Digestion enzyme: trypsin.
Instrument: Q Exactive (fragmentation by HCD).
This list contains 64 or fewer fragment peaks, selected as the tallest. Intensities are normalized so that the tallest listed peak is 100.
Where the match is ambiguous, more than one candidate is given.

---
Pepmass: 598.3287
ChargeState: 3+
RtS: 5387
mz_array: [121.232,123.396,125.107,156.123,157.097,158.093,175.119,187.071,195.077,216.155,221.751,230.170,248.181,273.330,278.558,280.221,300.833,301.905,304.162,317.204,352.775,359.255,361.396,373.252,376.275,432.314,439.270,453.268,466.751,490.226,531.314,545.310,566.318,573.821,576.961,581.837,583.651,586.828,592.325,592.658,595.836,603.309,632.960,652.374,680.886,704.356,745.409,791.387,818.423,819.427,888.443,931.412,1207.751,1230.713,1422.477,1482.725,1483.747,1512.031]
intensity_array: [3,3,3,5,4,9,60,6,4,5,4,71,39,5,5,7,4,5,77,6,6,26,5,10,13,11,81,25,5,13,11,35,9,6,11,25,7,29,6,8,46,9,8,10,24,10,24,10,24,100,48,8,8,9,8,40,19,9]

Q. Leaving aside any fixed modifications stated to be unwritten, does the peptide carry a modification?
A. Yes, the peptide has a TMT 6/10/11-plex tag on the N-terminus, a TMT 6/10/11-plex tag on K1 and carbamidomethylation on C4.

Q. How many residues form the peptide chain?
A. It has 12 residues.

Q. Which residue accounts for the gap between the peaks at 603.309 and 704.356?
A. Observed difference: 101.047. Matching residue: threonine (T). Residue mass: 101.048.

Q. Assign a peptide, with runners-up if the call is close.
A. [TMT6plex]-K[TMT6plex]GTC[Carbamidomethyl]PSTLGEER
Match confidence: high

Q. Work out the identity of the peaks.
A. 304.162 is y2; 230.170 is tag ion; 175.119 is y1; 888.443 is y8; 595.836 is b7++; 545.310 is b6++; 586.828 is b7-H2O++; 453.268 is b4++; 680.886 is b9++; 745.409 is b10++; 490.226 is y4; 791.387 is y7; 373.252 is b3++; 652.374 is b8++; 704.356 is y6; 158.093 is y1-NH3; 603.309 is y5; 592.658 is p-H2O+++ 13C; 592.325 is p-H2O+++; 187.071 is internal-GE

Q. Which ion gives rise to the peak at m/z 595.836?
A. Peak m/z 595.836 -> b7++: the first 7 residues (KGTCPST), charge 2+.

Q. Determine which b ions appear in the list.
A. b3, b4, b6, b7, b8, b9 and b10.

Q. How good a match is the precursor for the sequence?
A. The m/z calculates to 598.3258, so the error is +4.9 ppm.